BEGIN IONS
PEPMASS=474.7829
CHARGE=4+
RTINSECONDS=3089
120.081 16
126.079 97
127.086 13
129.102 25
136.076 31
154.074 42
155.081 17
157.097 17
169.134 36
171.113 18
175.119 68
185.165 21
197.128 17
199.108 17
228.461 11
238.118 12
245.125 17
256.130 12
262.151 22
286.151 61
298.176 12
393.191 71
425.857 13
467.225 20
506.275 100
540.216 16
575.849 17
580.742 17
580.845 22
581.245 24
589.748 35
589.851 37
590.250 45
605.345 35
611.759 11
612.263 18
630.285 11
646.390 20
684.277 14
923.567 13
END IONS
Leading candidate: VLRKEPVTPSALVLMSR
Estimated confidence: fairly high
Molecular formula: C84H150N24O23S; Monoisotopic mass: 1895.1026 Da; Explained intensity: 41%; Source protein: Aurora kinase B (AURKB, Q96GD4); Location: 28-44; Species: Homo sapiens; Measured neutral mass: 1895.102 Da; Residues the ladder does not order: V1-T8, P9-A11
Explained peaks: 175.119 is y1 | 262.151 is y2 | 393.191 is y3 | 506.275 is y4 | 605.345 is y5 | 923.567 is b8 | 589.851 is b11++ | 646.390 is b12++ | 245.125 is y2-NH3 | 580.845 is b11-H2O++ | 185.165 is a2 | 238.118 is int. PSA-H2O | 256.130 is int. PSA | 298.176 is int. PVT

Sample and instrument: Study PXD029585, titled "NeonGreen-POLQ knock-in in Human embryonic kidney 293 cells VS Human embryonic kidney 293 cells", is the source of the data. Sample species: Homo sapiens. Proteolysis was carried out with trypsin. Fragmentation: HCD; instrument: Orbitrap Exploris 480.